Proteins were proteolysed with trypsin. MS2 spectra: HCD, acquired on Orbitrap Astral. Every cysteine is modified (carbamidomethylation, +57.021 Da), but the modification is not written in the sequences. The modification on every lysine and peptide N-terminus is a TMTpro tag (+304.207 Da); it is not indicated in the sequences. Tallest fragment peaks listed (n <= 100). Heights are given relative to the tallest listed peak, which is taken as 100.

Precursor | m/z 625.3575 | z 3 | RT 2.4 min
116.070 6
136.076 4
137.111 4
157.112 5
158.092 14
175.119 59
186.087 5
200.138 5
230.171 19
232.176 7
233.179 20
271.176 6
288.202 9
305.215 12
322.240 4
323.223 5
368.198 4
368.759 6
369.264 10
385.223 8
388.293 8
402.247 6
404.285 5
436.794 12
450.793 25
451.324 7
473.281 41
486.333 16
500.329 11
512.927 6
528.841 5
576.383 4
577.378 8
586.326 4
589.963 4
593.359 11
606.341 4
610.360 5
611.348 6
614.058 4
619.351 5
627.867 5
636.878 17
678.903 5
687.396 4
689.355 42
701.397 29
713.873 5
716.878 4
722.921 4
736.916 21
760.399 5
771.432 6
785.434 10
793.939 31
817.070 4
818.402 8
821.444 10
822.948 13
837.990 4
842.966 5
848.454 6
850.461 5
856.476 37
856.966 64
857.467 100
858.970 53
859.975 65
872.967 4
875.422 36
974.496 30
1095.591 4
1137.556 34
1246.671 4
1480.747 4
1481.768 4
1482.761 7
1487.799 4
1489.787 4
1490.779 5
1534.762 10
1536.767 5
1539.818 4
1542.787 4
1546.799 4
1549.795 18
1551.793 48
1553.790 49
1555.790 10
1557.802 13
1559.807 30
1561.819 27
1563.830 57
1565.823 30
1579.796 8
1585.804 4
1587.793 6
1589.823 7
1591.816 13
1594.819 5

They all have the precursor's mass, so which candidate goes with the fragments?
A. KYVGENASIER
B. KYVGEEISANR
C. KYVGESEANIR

The answer is KYVGESEANIR, option C.

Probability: 99%
Explained peaks:
y1+	175.12
y6+	689.36
y4+	473.28
y8+	875.42
y10+	1137.56
b9++	793.94
y9+	974.50
b7++	701.40
b2++	450.79
b8++	736.92
b6++	636.88
y1-NH3+	158.09
intact tag	305.22
b3++	500.33
b5++	593.36
b1++	369.26
y2+	288.20
y7+	818.40
y3-NH3+	385.22
y2-NH3+	271.18
y3+	402.25
b6-H2O++	627.87
precursor-H2O+++	619.35
b4++	528.84
immonium Y	136.08